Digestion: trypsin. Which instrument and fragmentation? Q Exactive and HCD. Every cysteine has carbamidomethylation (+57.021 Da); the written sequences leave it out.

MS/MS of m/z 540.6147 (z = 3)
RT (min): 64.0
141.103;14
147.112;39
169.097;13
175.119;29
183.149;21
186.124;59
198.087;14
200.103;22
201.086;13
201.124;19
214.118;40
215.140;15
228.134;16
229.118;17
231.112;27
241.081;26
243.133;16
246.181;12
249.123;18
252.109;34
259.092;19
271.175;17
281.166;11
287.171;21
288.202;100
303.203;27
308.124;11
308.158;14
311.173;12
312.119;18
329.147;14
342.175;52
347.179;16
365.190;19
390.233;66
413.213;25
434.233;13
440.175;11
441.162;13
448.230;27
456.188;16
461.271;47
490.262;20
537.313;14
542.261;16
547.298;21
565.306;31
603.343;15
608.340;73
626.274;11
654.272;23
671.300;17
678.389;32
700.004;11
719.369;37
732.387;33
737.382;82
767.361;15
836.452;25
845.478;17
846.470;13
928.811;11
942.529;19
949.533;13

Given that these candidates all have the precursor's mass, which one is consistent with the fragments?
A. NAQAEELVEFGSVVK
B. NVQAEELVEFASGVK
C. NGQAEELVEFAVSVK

Answer: B

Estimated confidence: near certain
Marked peaks: y1 (147.112) | y2 (246.181) | y3 (303.203) | y4 (390.233) | y5 (461.271) | y6 (608.340) | y7 (737.382) | y8 (836.452) | y9 (949.533) | b2 (214.118) | b3 (342.175) | b4 (413.213) | b5 (542.261) | b6 (671.300) | y7-H2O (719.369) | b6-NH3 (654.272) | b7-NH3 (767.361) | a2 (186.124) | int. QA (200.103) | int. AE (201.086) | int. VE-CO (201.124) | int. EL-CO (215.140) | int. VQ (228.134) | int. VE (229.118) | int. EE-H2O (241.081) | int. EL (243.133) | int. EE (259.092) | int. QAE (329.147)